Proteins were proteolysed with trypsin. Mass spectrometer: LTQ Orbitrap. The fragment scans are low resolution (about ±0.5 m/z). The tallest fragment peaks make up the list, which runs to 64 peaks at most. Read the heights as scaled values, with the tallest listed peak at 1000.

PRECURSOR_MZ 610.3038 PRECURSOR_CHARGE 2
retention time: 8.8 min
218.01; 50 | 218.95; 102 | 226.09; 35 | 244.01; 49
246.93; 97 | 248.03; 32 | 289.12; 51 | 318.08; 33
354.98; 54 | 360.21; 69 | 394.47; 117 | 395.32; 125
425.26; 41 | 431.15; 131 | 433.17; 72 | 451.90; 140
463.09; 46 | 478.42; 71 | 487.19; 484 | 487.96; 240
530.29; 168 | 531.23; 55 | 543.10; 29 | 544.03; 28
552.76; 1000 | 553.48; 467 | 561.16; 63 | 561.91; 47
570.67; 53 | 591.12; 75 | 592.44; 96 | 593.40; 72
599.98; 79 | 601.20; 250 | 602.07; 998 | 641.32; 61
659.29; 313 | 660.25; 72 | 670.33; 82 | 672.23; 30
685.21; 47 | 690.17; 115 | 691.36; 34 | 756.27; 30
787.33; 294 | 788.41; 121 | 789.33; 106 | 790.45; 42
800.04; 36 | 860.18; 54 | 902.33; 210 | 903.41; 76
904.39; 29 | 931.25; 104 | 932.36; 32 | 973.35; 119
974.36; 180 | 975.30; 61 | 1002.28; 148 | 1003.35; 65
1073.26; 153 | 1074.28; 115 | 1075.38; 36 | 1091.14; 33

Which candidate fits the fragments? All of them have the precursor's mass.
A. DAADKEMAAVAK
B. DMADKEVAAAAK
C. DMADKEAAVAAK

Answer B: DMADKEVAAAAK. Totals of matched b and y ions: 7 for A, 24 for B and 19 for C.

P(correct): 0.99
Ions assigned: y2 at 218.01 | a2 at 218.95 | b2 at 246.93 | y3 at 289.12 | b3 at 318.08 | y4 at 360.21 | b7 2+ at 395.32 | y5 at 431.15 | y9 2+ at 451.90 | y10 2+ at 487.19 | y6 at 530.29 | y6 isotope at 531.23 | b5-H2O at 543.10 | y11 2+ at 552.76 | b5 at 561.16 | p-H2O 2+ at 601.20 | p-NH3 2+ at 602.07 | y7-H2O at 641.32 | y7 at 659.29 | y7 isotope at 660.25 | b6-H2O at 672.23 | b6 at 690.17 | b6 isotope at 691.36 | y8 at 787.33 | y8 isotope at 788.41 | b8 at 860.18 | y9 at 902.33 | y9 isotope at 903.41 | b9 at 931.25 | b9 isotope at 932.36 | y10 at 973.35 | a10 at 974.36 | b10 at 1002.28 | b10 isotope at 1003.35 | b11 at 1073.26 | b11 isotope at 1074.28